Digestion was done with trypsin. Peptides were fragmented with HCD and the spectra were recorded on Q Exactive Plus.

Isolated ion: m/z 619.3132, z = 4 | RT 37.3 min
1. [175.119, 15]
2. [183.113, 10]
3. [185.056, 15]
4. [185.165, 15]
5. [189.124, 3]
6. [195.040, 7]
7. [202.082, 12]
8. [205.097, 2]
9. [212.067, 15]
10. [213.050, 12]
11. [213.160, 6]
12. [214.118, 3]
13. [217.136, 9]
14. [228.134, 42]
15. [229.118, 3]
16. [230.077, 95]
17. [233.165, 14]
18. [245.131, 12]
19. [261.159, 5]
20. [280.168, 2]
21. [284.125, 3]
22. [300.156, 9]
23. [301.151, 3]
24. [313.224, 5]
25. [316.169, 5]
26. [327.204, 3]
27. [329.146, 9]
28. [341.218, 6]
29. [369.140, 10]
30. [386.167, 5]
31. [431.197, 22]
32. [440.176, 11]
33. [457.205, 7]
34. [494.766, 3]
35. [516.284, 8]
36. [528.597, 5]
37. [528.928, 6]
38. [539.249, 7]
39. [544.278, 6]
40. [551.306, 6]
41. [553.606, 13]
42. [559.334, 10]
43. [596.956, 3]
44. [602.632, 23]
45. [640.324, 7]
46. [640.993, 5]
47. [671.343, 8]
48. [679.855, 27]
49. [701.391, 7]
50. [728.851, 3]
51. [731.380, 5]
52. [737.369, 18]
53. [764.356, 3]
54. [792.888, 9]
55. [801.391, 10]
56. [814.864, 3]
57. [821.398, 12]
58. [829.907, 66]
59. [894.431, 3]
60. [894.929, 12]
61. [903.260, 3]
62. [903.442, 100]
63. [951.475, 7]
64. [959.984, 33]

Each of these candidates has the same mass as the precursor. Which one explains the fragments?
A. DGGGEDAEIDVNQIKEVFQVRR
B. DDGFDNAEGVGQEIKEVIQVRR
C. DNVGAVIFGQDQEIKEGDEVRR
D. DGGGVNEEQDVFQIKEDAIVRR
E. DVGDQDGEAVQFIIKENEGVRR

It's C: DNVGAVIFGQDQEIKEGDEVRR. b and y ions with a match: 2 for A, 1 for B, 19 for C, 3 for D and 1 for E.

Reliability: 99%
Peak annotations: y1 +R = 175.119 | y4 +EVR = 559.334 | y4(2+) = 280.168 | y6 +GD = 731.380 | y8(2+) +KE = 494.766 | y9(2+) +I = 551.306 | y11(2+) +QE = 679.855 | y12(2+) +D = 737.369 | y13(2+) +Q = 801.391 | y14(2+) +G = 829.907 | y14(3+) = 553.606 | y15(2+) +F = 903.442 | y15(3+) = 602.632 | y16(2+) +I = 959.984 | y16(3+) = 640.324 | b2 +DN = 230.077 | b3 +V = 329.146 | b4 +G = 386.167 | b5 +A = 457.205 | y11-17(2+) = 671.343 | y12-17(2+) = 728.851 | y13-17(2+) = 792.888 | y14-17(2+) = 821.398 | y15-18(2+) = 894.431 | y15-17(2+) = 894.929 | y16-17(2+) = 951.475 | b2-18 = 212.067 | b2-17 = 213.050 | b4-17 = 369.140 | b5-17 = 440.176 | b6-17 = 539.249 | a2 = 202.082 | a3 = 301.151 | internal VI-28 = 185.165 | internal FG = 205.097 | internal VI = 213.160 | internal NV = 214.118 | internal VGA = 228.134 | internal EV = 229.118 | internal IF-28 = 233.165 | internal IF = 261.159 | internal VGAV = 327.204 | internal GAVI = 341.218